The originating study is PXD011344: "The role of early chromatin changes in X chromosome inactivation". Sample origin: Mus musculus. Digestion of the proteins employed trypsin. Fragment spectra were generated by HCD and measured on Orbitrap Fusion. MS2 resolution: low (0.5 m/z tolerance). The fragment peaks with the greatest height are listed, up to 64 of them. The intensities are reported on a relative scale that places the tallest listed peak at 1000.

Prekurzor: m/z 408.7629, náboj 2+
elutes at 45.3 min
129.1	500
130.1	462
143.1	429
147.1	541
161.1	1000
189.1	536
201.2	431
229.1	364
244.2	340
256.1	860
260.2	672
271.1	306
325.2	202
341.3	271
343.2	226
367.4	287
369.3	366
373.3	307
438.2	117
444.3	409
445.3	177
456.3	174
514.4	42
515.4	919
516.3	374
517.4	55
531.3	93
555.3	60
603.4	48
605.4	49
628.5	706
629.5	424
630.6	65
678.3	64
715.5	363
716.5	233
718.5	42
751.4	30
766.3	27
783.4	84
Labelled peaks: 129.1 y1-H2O | 147.1 y1 | 161.1 a2 | 189.1 b2 | 260.2 y2 | 373.3 y3 or b4 | 444.3 y4 | 515.4 y5 | 516.3 y5 isotope | 628.5 y6 | 715.5 y7
ID: TSLAALLK
Confidence: 99%
PTMs: none
Precursor error: -0.5 ppm
Share of listed intensity explained: 50%
Precursor neutral mass: 815.511 Da